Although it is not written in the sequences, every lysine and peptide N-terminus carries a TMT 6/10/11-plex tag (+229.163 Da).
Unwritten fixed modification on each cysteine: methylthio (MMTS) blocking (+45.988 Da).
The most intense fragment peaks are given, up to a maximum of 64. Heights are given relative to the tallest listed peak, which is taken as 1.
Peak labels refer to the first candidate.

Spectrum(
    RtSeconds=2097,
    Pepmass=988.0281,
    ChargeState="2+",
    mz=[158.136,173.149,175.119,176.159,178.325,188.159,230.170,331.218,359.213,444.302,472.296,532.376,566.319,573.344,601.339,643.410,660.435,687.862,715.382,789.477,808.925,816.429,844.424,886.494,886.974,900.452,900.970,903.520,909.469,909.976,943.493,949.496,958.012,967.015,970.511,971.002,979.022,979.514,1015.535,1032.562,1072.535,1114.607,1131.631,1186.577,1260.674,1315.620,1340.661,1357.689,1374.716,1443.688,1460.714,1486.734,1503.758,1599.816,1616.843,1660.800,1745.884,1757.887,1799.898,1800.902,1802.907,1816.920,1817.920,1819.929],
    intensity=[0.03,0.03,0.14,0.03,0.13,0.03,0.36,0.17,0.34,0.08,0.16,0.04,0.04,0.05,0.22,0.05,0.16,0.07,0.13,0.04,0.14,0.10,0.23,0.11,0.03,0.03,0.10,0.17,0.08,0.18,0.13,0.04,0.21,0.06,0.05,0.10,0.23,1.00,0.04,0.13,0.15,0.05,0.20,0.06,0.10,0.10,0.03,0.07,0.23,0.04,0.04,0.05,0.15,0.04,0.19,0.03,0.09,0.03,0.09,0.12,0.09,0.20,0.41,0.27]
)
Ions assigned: 979.514 [p-NH3++]; 230.170 [whole tag]; 359.213 [b1]; 979.022 [p-H2O++]; 1374.716 [y9]; 844.424 [b5]; 601.339 [b3]; 1131.631 [y7]; 1616.843 [y11]; 903.520 [y5]; 331.218 [a1]; 472.296 [b2]; 660.435 [y3]; 1072.535 [b7]; 1503.758 [y10]; 808.925 [y11++]; 175.119 [y1]; 1032.562 [y6]; 715.382 [b4]; 943.493 [b6]; 886.494 [y5-NH3]; 900.970 [b11++]; 1260.674 [y8]; 816.429 [a5]; 1315.620 [b9]; 444.302 [a2]; 687.862 [y9++]; 1357.689 [y9-NH3]; 1186.577 [b8]; 573.344 [a3]; 643.410 [y3-NH3]; 1486.734 [y10-NH3]; 1114.607 [y7-NH3]; 789.477 [y4]; 566.319 [y7++]; 1443.688 [b10]; 1015.535 [y6-NH3]; 532.376 [y2]; 1599.816 [y11-NH3]
Best match: ELENEVENEQKR
Certainty: 0.99
Monoisotopic mass: 1974.0424 Da
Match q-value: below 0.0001

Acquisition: The sample was sourced from Mus musculus. Recorded for this sample: strain: C57BL/6J; material: quadriceps muscle; extract: TiO2 phosphopeptide enrichment (acetyl-lysine flow-through); sex: female; mixed groups: young, aged, aged + Corylin, pooled reference. Digestion protease: trypsin. Recorded on Orbitrap Fusion Lumos.